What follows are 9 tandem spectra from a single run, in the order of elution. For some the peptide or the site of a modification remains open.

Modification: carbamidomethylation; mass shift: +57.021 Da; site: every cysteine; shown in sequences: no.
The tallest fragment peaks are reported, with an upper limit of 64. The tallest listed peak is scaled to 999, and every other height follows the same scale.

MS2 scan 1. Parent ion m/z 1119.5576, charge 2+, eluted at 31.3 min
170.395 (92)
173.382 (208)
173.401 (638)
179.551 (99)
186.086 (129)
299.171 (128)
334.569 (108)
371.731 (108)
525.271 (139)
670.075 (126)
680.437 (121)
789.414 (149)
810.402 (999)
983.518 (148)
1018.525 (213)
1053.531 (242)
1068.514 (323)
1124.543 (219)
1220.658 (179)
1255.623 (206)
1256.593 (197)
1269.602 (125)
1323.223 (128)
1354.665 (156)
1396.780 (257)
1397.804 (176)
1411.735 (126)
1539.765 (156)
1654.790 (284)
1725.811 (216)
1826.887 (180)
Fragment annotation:
ion	m/z
y4	525.271
y7 +PST	810.402
y10 +GSV	1053.531
y11 +A	1124.543
y12 +M	1255.623
y13 +V	1354.665
y15 +GQ	1539.765
y16 +N[+0.9840]	1654.790
y17 +A	1725.811
y18 +T	1826.887
b2 +GQ	186.086
b3 +I	299.171
b10	983.518
Leading candidate: GQILTAN[+0.9840]GQVMAGSVPSTSQYK (prob. 0.95)

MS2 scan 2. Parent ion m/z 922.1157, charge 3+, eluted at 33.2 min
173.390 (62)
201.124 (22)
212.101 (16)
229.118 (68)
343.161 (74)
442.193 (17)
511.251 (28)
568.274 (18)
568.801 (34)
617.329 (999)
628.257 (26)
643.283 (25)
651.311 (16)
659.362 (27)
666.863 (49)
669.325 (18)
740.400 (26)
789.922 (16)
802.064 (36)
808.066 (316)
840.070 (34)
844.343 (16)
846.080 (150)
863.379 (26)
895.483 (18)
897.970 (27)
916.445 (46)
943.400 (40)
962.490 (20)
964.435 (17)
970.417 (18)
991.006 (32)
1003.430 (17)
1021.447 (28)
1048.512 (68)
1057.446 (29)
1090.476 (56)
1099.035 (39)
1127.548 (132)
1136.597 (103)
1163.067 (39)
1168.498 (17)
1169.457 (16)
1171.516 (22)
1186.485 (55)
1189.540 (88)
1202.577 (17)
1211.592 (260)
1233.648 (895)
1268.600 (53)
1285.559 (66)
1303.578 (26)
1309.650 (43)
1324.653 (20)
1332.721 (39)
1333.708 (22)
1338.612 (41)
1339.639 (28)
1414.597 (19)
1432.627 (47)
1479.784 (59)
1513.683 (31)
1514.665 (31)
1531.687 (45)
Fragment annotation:
ion	m/z
y6	659.362
y8 +HV	895.483
y11 +PSG	1136.597
y11(2+)	568.801
y12 +P	1233.648
y12(2+)	617.329
y13 +V	1332.721
y13(2+)	666.863
y14 +F	1479.784
y14(2+)	740.400
y15(2+) +V	789.922
y17(2+) +SE	897.970
y18(2+) +Q[+0.9840]	962.490
y19(2+) +G	991.006
y20(2+) +N[+0.9840]	1048.512
y21(2+) +T	1099.035
y22(2+) +G	1127.548
y23(2+) +A	1163.067
y24(2+) +P	1211.592
y24(3+)	808.066
y25(2+) +N	1268.600
y25(3+)	846.080
b2 +VE	229.118
b3 +N	343.161
b5 +PA	511.251
b6 +G	568.274
b7 +T	669.325
b10 +N[+0.9840]GQ[+0.9840]	970.417
b11 +S	1057.446
b12 +E	1186.485
b13 +V	1285.559
b14 +F	1432.627
b15 +V	1531.687
y24-H2O(2+)	1202.577
b7-H2O	651.311
b12-NH3	1169.457
b14-H2O	1414.597
b15-H2O	1513.683
b15-NH3	1514.665
a2	201.124
precursor-NH3(3+)	916.445
internal NP	212.101
internal PAGTN[+0.9840]	442.193
Leading candidate: VENPAGTN[+0.9840]GQ[+0.9840]SEVFVPPSGHVAGVWAR (prob. 0.99)

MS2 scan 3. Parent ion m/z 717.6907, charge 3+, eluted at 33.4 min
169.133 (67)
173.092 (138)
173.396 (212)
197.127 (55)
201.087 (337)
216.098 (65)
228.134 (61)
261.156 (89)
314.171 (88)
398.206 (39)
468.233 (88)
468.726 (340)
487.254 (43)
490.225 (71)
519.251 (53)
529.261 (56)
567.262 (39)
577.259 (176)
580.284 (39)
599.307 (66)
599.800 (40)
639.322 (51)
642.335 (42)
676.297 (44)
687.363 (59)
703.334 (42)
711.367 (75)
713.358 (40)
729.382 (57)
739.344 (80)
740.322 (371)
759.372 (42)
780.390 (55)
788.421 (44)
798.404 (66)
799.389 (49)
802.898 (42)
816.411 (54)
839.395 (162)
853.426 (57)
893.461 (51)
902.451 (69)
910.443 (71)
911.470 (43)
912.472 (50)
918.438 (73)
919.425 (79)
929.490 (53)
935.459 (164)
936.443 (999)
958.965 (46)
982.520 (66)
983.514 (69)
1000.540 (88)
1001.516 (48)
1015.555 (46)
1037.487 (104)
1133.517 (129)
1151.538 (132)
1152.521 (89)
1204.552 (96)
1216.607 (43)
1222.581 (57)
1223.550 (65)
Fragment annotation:
ion	m/z
y2 +NK	261.156
y4 +NN[+0.9840]	490.225
y5 +S	577.259
y6 +Y	740.322
y7 +V	839.395
y8 +P	936.443
y8(2+)	468.726
y9 +T	1037.487
y9(2+)	519.251
y10 +N	1151.538
y11 +A	1222.581
b2 +AE	201.087
b3 +L	314.171
b5 +NT	529.261
b7 +SL	729.382
b8 +S	816.411
b9 +L	929.490
b10 +A	1000.540
y8-H2O	918.438
y8-NH3	919.425
y10-H2O	1133.517
y10-H2O(2+)	567.262
y11-H2O	1204.552
y13-NH3(2+)	703.334
y14-H2O(2+)	759.372
y15-H2O(2+)	802.898
y16-H2O(2+)	853.426
y17-H2O(2+)	910.443
b7-H2O	711.367
b8-H2O	798.404
b8-NH3	799.389
b9-H2O	911.470
b9-NH3	912.472
b10-H2O	982.520
b10-NH3	983.514
a2	173.092
a8	788.421
internal PV-CO	169.133
internal PV	197.127
internal NT	216.098
internal LN	228.134
internal PVYSNN[+0.9840]	676.297
Leading candidate: AELNTSLSLANTPVYSNN[+0.9840]NK (prob. 0.50); or AELNTSLSLANTPVYSN[+0.9840]NNK (prob. 0.45); or AELNTSLSLANTPVYSNNN[+0.9840]K (prob. 0.05)
Too few site-determining ions to place the modification firmly.

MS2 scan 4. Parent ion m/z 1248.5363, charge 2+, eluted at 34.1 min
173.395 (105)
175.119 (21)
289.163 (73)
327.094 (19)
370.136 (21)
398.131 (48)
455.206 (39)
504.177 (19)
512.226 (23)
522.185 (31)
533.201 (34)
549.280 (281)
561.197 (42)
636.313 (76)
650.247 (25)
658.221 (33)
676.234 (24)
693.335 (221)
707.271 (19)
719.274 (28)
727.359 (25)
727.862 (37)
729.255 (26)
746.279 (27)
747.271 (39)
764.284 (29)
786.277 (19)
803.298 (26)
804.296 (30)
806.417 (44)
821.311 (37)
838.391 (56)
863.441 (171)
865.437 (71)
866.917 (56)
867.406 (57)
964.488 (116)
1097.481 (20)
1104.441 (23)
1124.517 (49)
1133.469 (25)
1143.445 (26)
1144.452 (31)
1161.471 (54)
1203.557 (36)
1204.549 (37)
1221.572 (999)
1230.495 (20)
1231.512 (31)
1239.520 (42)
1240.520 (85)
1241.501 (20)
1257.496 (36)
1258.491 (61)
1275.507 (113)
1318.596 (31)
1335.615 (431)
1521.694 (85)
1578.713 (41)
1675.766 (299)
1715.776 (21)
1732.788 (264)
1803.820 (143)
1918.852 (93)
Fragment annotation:
ion	m/z
y1 +R	175.119
y3 +GG	289.163
y5 +PY	549.280
y6 +S	636.313
y7 +G	693.335
y8 +L	806.417
y9 +G	863.441
y10 +T	964.488
y11 +C	1124.517
y12 +P	1221.572
y13 +N	1335.615
y14 +W	1521.694
y15 +G	1578.713
y16 +P	1675.766
y16(2+)	838.391
y17 +G	1732.788
y18 +A	1803.820
y19 +D	1918.852
b8	764.284
b9 +G	821.311
b12 +PGW	1161.471
b13 +N	1275.507
y12-H2O	1203.557
y12-NH3	1204.549
y13-NH3	1318.596
y17-NH3	1715.776
b4-NH3	327.094
b5-NH3	398.131
b6-NH3	561.197
b8-H2O	746.279
b9-H2O	803.298
b12-H2O	1143.445
b13-H2O	1257.496
b13-NH3	1258.491
a12	1133.469
precursor-H2O(2+)	1239.520
internal PGWN	455.206
b12-H2O+i	1144.452
Leading candidate: GNN[+0.9840]GAYDAGPGWNPCTGLGSPYGGR (prob. 0.65); or GN[+0.9840]NGAYDAGPGWNPCTGLGSPYGGR (prob. 0.30)
Too few site-determining ions to place the modification firmly.

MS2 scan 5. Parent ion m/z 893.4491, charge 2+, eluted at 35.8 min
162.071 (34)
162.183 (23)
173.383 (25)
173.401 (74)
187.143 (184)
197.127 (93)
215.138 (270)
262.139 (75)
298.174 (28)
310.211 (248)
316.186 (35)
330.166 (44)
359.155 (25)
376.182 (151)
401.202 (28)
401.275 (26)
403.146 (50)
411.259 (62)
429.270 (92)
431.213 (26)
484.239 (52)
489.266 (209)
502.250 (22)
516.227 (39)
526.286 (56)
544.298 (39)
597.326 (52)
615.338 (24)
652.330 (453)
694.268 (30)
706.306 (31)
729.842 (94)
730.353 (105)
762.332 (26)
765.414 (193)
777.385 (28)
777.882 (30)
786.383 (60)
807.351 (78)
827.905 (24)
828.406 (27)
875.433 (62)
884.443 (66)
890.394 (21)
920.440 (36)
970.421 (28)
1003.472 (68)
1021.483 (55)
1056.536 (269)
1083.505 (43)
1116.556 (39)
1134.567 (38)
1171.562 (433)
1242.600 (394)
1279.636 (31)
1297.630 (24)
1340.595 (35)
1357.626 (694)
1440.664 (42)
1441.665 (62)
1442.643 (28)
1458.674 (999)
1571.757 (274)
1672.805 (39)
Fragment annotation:
ion	m/z
y2 +DK	262.139
y3 +N	376.182
y4 +L	489.266
y5 +Y	652.330
y6 +I	765.414
y8 +YQ	1056.536
y9 +D	1171.562
y10 +A	1242.600
y11 +N[+0.9840]	1357.626
y12 +T	1458.674
y12(2+)	729.842
y13 +I	1571.757
y13(2+)	786.383
y14 +T	1672.805
b2 +LT	215.138
b4 +IT	429.270
b5 +N[+0.9840]	544.298
b6 +A	615.338
b9 +DYQ	1021.483
b10 +I	1134.567
b11 +Y	1297.630
y3-NH3	359.155
y11-NH3	1340.595
y12-H2O	1440.664
y14-H2O(2+)	827.905
b2-H2O	197.127
b3-H2O	310.211
b4-H2O	411.259
b5-H2O	526.286
b6-H2O	597.326
b9-H2O	1003.472
b10-H2O	1116.556
a2	187.143
a4	401.275
precursor-H2O(2+)	884.443
internal TIT-H2O	298.174
internal TIT	316.186
internal ITN[+0.9840]	330.166
internal ITN[+0.9840]A	401.202
internal TN[+0.9840]AD	403.146
internal TITN[+0.9840]	431.213
y14-H2O(2+)+i	828.406
y12-H2O+i	1441.665
Leading candidate: LTITN[+0.9840]ADYQIYLNDK (prob. 0.99)

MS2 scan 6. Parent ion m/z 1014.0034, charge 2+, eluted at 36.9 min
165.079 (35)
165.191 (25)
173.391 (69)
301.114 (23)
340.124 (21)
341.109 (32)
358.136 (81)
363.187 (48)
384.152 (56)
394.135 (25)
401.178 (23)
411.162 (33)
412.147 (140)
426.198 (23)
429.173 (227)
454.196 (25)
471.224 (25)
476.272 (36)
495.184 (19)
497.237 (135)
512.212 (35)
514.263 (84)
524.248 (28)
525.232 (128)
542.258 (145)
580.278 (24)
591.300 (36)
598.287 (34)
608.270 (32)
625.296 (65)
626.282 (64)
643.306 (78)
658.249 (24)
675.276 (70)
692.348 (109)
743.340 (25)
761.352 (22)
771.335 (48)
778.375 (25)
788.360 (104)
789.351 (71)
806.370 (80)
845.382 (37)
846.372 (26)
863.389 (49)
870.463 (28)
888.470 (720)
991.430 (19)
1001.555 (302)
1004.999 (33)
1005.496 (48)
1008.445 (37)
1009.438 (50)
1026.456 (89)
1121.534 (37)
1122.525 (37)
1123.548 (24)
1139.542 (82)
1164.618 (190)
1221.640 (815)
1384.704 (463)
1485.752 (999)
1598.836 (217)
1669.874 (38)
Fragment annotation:
ion	m/z
y3 +SQ[+0.9840]K	363.187
y4 +L	476.272
y5 +D	591.300
y6 +T	692.348
y8 +PV	888.470
y9 +L	1001.555
y10 +Y	1164.618
y11 +G	1221.640
y12 +Y	1384.704
y13 +T	1485.752
y14 +I	1598.836
y15 +A	1669.874
b4	358.136
b5 +A	429.173
b6 +I	542.258
b7 +T	643.306
b8 +Y	806.370
b9 +G	863.389
b10 +Y	1026.456
b11 +L	1139.542
y8-H2O	870.463
b4-H2O	340.124
b4-NH3	341.109
b5-H2O	411.162
b5-NH3	412.147
b6-H2O	524.248
b6-NH3	525.232
b7-H2O	625.296
b7-NH3	626.282
b8-H2O	788.360
b8-NH3	789.351
b9-H2O	845.382
b9-NH3	846.372
b10-H2O	1008.445
b10-NH3	1009.438
b11-H2O	1121.534
a5	401.178
a6	514.263
a8	778.375
precursor-H2O(2+)	1004.999
precursor-NH3(2+)	1005.496
internal N[+0.9840]NA	301.114
internal YGYL	497.237
Leading candidate: AGN[+0.9840]NAITYGYLPVTDLSQ[+0.9840]K (prob. 0.75); or AGNN[+0.9840]AITYGYLPVTDLSQ[+0.9840]K (prob. 0.20)
Too few site-determining ions to place the modification firmly.

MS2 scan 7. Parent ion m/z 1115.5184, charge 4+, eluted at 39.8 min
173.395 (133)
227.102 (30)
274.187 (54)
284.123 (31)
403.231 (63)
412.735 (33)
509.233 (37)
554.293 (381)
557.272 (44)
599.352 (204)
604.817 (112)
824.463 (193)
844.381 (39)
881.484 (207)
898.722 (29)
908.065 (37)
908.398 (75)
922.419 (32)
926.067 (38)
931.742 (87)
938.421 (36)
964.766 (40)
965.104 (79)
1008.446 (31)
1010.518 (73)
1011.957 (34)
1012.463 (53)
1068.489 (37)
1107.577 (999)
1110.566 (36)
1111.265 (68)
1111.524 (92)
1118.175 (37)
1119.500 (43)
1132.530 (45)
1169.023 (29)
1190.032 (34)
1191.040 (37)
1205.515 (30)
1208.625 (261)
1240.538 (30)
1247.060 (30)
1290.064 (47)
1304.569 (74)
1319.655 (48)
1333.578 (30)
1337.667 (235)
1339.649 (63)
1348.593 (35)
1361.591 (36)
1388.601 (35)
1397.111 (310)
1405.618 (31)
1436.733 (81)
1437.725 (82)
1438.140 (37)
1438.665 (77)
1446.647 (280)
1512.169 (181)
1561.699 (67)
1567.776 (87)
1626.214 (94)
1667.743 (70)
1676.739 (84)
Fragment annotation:
ion	m/z
y2 +VR	274.187
y3 +E	403.231
y5 +PV	599.352
y7 +PQ	824.463
y7(2+)	412.735
y8 +G	881.484
y9 +E	1010.518
y10 +P	1107.577
y10(2+)	554.293
y11 +T	1208.625
y11(2+)	604.817
y12 +E	1337.667
y13 +V	1436.733
y14 +M	1567.776
b5	557.272
b8 +SEA	844.381
b16(2+)	938.421
b17(2+) +F	1011.957
b18(2+) +L	1068.489
b19(2+) +Q	1132.530
b20(2+) +D	1190.032
b21(2+) +N	1247.060
b22(2+) +D	1304.569
b24(2+) +GG	1361.591
b24(3+)	908.065
b25(2+) +A	1397.111
b25(3+)	931.742
b26(2+) +V	1446.647
b26(3+)	964.766
b27(2+) +M	1512.169
b27(3+)	1008.446
b28(2+) +V	1561.699
b29(2+) +E	1626.214
b30(2+) +T	1676.739
b30(3+)	1118.175
y12-H2O	1319.655
b25-NH3(2+)	1388.601
b26-NH3(2+)	1438.140
b30-H2O(2+)	1667.743
precursor-NH3(4+)	1111.265
internal PE	227.102
internal PEG	284.123
internal PEGPQ	509.233
b24(3+)+i	908.398
b26(3+)+i	965.104
b17(2+)+i	1012.463
precursor-NH3(4+)+i	1111.524
y13+i	1437.725
Leading candidate: VDVGWSEAPEAHHW[+31.9898]ELFLQDNDGGAVMVETPEGPQPVEVR (prob. 0.75); or another sequence or form (prob. 0.25)

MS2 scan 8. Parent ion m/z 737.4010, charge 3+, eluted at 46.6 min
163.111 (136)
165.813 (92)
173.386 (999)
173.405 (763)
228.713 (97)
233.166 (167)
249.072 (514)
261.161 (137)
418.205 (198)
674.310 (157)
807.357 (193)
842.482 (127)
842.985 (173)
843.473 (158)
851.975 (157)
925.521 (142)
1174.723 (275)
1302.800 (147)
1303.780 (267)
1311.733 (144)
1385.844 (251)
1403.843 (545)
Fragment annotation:
ion	m/z
y2 +DD	249.072
y8	807.357
b2 +FL	261.161
b10	1174.723
b11 +Q	1302.800
b12 +T	1403.843
b12-H2O	1385.844
b16-H2O(2+)	842.482
b16-NH3(2+)	842.985
a2	233.166
Leading candidate: FLLLLNHPILQTPGSGFIDD (prob. 0.90)

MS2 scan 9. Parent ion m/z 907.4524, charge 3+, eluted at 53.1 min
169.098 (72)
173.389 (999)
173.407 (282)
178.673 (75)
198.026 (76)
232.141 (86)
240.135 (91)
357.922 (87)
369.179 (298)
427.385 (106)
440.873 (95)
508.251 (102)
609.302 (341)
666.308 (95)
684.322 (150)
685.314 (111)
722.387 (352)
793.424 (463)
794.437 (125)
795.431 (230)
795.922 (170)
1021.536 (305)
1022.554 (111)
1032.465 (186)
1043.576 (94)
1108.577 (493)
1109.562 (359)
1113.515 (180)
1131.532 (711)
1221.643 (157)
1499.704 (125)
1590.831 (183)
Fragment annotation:
ion	m/z
y2 +GR	232.141
y4 +EF	508.251
y5 +T	609.302
y6 +I	722.387
y7 +A	793.424
y9 +DL	1021.536
y10 +S	1108.577
y11 +L	1221.643
b10	1032.465
b11 +V	1131.532
b15	1499.704
b11-H2O	1113.515
internal PA	169.098
internal PAA	240.135
internal PAAE	369.179
Leading candidate: N[+0.9840]GVGQVFAEEVPAAELSDLAITEFGR (prob. 0.75); or NGVGQ[+0.9840]VFAEEVPAAELSDLAITEFGR (prob. 0.10); or another sequence or form (prob. 0.15)
Too few site-determining ions to place the modification firmly.

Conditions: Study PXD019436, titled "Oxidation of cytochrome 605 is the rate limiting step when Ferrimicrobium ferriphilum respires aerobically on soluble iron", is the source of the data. The sample was taken from Ferrimicrobium acidiphilum DSM 19497. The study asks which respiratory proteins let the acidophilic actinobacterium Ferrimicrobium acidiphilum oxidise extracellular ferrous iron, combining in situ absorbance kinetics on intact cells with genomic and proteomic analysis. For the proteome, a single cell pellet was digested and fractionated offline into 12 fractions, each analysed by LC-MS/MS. Recorded for this sample: run type: fraction series; strain: DSM 19497; material: cells; fraction: basic reverse phase fraction 09. Digested with trypsin. Spectra from Orbitrap Fusion, fragmentation method HCD.